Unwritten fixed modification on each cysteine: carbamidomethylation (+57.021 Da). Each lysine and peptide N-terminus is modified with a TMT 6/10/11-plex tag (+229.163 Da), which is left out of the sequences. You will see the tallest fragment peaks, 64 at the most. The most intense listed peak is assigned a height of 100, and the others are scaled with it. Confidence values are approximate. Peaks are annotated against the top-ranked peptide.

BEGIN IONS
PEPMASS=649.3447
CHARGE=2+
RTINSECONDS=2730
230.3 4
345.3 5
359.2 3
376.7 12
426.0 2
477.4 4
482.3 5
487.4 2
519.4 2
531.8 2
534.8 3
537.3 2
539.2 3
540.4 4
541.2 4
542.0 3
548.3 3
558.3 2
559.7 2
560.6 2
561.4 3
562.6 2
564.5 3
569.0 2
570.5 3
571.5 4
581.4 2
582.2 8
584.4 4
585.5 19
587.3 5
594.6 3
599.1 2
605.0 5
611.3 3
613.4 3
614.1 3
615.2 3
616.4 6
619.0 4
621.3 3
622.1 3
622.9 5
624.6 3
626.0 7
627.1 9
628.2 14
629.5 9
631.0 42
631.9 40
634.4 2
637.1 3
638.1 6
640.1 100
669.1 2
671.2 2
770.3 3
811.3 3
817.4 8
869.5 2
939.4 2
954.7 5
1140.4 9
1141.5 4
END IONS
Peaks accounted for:
  477.4 y2 +TK
  564.5 y3 +S
  811.3 y5 +SC
  487.4 b2 +EQ
  640.1 precursor-H2O(2+)
First choice: EQSCSTK (fairly confident, 90%)
Formula: C47[13C]8H94N12[15N]2O19S
Theoretical neutral mass: 1296.6749 Da
Matched intensity: 26%
Protein's organism: Mus musculus
Neutral mass: 1296.675 Da
Residues whose order the peaks leave open: E1-Q2, S3-C4, T6-K7

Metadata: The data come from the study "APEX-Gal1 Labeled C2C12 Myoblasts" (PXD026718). The analysed material came from Mus musculus. Conditions of this sample: strain: C2C12; material: myoblast cells; treatment: APEX-galectin-1 proximity labeling; extract: streptavidin enrichment of biotinylated proteins. The peptides result from digestion with trypsin. These are CID spectra acquired on Orbitrap Fusion. Fragment tolerance: 0.5 m/z.